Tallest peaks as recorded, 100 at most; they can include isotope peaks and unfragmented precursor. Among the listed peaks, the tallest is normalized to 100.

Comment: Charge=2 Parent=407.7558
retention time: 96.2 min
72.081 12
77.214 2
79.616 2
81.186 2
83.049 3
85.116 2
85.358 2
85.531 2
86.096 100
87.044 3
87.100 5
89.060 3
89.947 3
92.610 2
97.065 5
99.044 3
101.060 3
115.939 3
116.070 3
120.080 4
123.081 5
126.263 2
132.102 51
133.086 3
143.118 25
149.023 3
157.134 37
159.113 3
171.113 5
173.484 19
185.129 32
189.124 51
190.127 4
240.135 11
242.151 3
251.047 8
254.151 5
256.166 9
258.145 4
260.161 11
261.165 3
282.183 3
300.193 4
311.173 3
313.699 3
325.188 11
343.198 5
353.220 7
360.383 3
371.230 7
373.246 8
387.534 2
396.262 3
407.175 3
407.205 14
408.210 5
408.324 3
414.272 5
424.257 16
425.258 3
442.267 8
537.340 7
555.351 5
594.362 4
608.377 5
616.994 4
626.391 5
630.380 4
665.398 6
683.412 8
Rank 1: ALASVLAGL
Estimated confidence: 99%
Modifications: none
Chemical formula: C37H67N9O11
Theoretical neutral mass: 813.4960 Da
Precursor error: +1.3 ppm
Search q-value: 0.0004
From protein: High affinity cationic amino acid transporter 1 (SLC7A1, P30825)
Observed mass: 813.497 Da
Peaks accounted for:
132.102 y1+ +L
189.124 y2+ +G
260.161 y3+ +A
373.246 y4+ +L
630.380 y7+ +ASV
185.129 b2+ +AL
256.166 b3+ +A
343.198 b4+ +S
442.267 b5+ +V
555.351 b6+ +L
626.391 b7+ +A
683.412 b8+ +G
171.113 y2-H2O+
242.151 y3-H2O+
325.188 b4-H2O+
424.257 b5-H2O+
537.340 b6-H2O+
608.377 b7-H2O+
665.398 b8-H2O+
157.134 a2+
414.272 a5+
240.135 int ASV-H2O
258.145 int ASV
282.183 int SVL-H2O
300.193 int SVL
371.230 int LASV
72.081 imm V
86.096 imm L/I
87.100 imm L/I iso1
190.127 y2+ iso1
261.165 y3+ iso1
425.258 b5-H2O+ iso1

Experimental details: The sample was prepared from Homo sapiens. Experimental condition: run type: fraction series; strain: SK-N-MC expressing HLA-A*02:01; material: cells; health: Ewing sarcoma; treatment: interferon gamma; dose: 100 IU/mL; time: 24 h; extract: HLA class I peptides (bb7.2 immunoprecipitation); fraction: 2. Which protease was used? None; the peptides were measured undigested. Mass spectrometer: Orbitrap Fusion. Fragmentation method: HCD.